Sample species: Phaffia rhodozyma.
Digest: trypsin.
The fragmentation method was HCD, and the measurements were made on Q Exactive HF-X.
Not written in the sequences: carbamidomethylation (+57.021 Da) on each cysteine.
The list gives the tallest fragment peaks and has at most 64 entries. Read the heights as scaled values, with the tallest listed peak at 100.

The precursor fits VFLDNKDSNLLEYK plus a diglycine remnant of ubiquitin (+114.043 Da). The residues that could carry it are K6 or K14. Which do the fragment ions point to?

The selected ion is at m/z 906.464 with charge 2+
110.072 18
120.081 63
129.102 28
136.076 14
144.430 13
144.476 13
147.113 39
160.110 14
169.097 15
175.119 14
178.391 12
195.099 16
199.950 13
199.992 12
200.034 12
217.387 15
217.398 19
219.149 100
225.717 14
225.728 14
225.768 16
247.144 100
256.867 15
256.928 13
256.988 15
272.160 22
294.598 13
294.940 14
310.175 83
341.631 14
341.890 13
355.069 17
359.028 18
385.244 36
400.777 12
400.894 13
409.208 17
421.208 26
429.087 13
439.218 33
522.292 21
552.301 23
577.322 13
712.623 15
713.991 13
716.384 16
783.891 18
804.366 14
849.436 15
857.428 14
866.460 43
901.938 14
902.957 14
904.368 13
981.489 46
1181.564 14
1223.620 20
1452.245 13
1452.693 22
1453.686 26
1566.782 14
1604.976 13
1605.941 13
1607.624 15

The modification sits at K6, so the peptide is VFLDNK(+114.04)DSNLLEYK. Compatible with y2 at 310.175, y7 at 866.460 and y8 at 981.489: K6. Not compatible: K14.

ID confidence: confident, 99%
Ion assignments:
ion	m/z
F immonium	120.081
y1-H2O	129.102
Y immonium	136.076
y1	147.113
a2	219.149
b2	247.144
y2	310.175
y3-H2O	421.208
y3	439.218
y4	552.301
y7-NH3	849.436
y7	866.460
y8	981.489
y9	1223.620
y11	1452.693
y11+i	1453.686